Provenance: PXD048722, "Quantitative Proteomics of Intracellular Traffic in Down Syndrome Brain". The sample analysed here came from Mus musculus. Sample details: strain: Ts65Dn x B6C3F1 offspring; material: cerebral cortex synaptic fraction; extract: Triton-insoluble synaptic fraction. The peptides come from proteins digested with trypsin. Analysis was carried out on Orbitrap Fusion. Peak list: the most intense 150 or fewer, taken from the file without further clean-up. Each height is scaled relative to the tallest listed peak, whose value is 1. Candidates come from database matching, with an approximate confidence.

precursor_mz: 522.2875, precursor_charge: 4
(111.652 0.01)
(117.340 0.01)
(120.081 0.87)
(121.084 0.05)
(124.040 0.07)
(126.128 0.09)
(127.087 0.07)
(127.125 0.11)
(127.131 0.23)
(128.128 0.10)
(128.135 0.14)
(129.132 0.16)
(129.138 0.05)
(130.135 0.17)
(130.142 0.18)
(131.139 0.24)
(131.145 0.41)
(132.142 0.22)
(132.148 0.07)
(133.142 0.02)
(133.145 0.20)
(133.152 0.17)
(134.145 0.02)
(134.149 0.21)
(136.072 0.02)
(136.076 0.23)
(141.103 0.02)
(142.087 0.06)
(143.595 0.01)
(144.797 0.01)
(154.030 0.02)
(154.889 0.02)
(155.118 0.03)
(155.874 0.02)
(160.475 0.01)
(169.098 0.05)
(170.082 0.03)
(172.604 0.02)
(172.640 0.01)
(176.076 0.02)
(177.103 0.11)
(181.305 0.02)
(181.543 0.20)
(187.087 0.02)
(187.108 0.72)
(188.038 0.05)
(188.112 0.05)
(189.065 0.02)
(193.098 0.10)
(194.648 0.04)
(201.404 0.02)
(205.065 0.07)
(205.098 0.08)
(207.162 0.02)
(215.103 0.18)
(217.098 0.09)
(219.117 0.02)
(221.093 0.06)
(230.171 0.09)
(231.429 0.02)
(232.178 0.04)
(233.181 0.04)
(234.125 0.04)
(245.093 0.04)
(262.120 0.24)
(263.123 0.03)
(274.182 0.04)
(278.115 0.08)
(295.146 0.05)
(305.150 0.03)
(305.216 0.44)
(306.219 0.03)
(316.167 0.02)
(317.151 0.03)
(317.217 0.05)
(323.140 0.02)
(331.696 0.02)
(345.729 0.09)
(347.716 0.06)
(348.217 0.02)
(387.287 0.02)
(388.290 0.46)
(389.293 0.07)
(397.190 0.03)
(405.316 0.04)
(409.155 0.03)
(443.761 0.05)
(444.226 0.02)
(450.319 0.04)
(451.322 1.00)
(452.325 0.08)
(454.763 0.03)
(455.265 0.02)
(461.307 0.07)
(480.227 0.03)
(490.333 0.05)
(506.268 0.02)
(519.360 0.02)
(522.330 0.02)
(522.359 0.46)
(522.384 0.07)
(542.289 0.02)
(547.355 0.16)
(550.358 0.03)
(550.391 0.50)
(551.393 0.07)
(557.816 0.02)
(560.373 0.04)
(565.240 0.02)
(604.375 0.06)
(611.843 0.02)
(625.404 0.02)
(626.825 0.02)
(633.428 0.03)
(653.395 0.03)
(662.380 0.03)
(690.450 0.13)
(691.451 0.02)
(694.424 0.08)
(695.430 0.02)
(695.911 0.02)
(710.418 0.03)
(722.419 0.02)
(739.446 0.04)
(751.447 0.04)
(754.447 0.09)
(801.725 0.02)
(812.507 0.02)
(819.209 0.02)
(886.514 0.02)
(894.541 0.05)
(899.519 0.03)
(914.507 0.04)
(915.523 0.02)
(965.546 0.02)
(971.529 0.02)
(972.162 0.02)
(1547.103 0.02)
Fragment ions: 451.322 is y1+ +K[+304.2071], 550.391 is y2+ +V, 754.447 is y4+ +GM[+15.9949], 215.103 is b2+ +DV, 454.763 is b5++ +FNK[+304.2071], 965.546 is b6+ +G, 633.428 is y3-CH4SO+, 690.450 is y4-CH4SO+, 894.541 is y6-CH4SO+, 187.108 is a2+, 177.103 is GF-CO internal, 193.098 is GY-CO internal, 205.065 is GM[+15.9949] internal, 205.098 is GF internal, 221.093 is GY internal, 234.125 is FN-CO internal, 262.120 is FN internal, 278.115 is GYG internal, 409.155 is GFGM[+15.9949] internal, 490.333 is K[+304.2071]G internal, 519.360 is NK[+304.2071]-CO internal, 547.355 is NK[+304.2071] internal, 604.375 is NK[+304.2071]G internal, 653.395 is K[+304.2071]GY internal, 694.424 is FNK[+304.2071] internal, 710.418 is K[+304.2071]GYG internal, 751.447 is FNK[+304.2071]G internal, 120.081 is immonium F, 136.076 is immonium Y, 305.216 is whole tag, 126.128 is tag reporter, 127.125 is tag reporter, 127.131 is tag reporter, 128.128 is tag reporter, 128.135 is tag reporter, 129.132 is tag reporter, 129.138 is tag reporter, 130.135 is tag reporter, 130.142 is tag reporter, 131.139 is tag reporter, 131.145 is tag reporter, 132.142 is tag reporter, 132.148 is tag reporter, 133.142 is tag reporter, 133.145 is tag reporter, 133.152 is tag reporter, 134.145 is tag reporter, 134.149 is tag reporter, 121.084 is immonium F M+1, 188.112 is a2+ M+1, 263.123 is FN internal M+1, 306.219 is whole tag M+1, 452.325 is y1+ M+1, 455.265 is b5++ M+1, 551.393 is y2+ M+1, 691.451 is y4-CH4SO+ M+1, 695.430 is FNK[+304.2071] internal M+1
Proposed sequence: DVFNK[+304.2071]GYGFGM[+15.9949]VK[+304.2071]
ID confidence: 99%
Modified residues: a TMTpro tag on K5, oxidation on M11 and a TMTpro tag on K13
Mass error: -0.3 ppm
Intensity explained: 71%
Backbone bonds with an ion: 6 of 12
Order taken from the database: D1-V2, F3-K5, Y7-F9, G10-M11